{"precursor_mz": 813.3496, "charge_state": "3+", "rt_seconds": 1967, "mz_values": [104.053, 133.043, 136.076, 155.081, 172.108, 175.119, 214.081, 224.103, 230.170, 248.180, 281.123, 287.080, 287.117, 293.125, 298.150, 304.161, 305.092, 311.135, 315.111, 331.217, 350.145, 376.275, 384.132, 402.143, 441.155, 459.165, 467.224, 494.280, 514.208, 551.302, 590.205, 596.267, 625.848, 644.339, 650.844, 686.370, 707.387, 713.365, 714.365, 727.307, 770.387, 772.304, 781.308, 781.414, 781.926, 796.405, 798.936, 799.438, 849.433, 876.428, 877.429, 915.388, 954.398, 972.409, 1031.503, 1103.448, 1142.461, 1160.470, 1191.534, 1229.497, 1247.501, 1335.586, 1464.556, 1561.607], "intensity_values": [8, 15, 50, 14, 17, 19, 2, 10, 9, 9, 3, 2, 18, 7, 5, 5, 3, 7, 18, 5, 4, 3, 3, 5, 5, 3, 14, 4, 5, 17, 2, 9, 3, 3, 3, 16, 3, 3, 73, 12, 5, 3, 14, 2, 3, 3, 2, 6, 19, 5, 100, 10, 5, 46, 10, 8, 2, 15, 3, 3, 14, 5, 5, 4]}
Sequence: (+229.16)-TYGYYPGC(+57.02)SGMGTSMEYER (0.99)
Modifications: a TMT 6/10/11-plex tag on the N-terminus and carbamidomethylation on C8
Formula: C102[13C]4H153N24[15N]O35S3
Explained intensity: 80%
Backbone bonds with an ion: 17 of 18
Observed mass: 2437.027 Da
Annotation: 175.12: y1+, 304.16: y2+, 467.22: y3+, 596.27: y4+, 727.31: y5+, 915.39: y7+, 972.41: y8+, 1103.45: y9+, 1160.47: y10+, 1247.50: y11+, 1464.56: y13+, 1561.61: y14+, 781.31: y14++, 331.22: b1+, 494.28: b2+, 551.30: b3+, 714.37: b4+, 877.43: b5+, 1031.50: b7+, 1191.53: b8+, 1335.59: b10+, 954.40: y8-H2O+, 1142.46: y10-H2O+, 1229.50: y11-H2O+, 772.30: y14-H2O++, 686.37: a4+, 849.43: a5+, 155.08: int(PG), 287.08: int(GC(+57.02)S-H2O), 305.09: int(GC(+57.02)S), 315.11: int(PGC(+57.02)), 402.14: int(PGC(+57.02)S), 459.17: int(PGC(+57.02)SG), 590.21: int(PGC(+57.02)SGM), 104.05: imm(M), 133.04: imm(C(cam)), 136.08: imm(Y), 230.17: tag ion

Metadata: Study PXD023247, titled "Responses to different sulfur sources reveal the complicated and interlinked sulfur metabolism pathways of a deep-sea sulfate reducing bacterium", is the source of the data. The sample was sourced from Oceanidesulfovibrio marinus. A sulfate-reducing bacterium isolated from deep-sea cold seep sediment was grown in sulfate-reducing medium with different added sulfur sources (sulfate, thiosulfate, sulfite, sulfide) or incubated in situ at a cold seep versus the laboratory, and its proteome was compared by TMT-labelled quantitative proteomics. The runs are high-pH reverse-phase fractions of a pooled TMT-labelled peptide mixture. Enzyme used for proteolysis: trypsin. Mass spectrometer Q Exactive Plus, fragmentation HCD.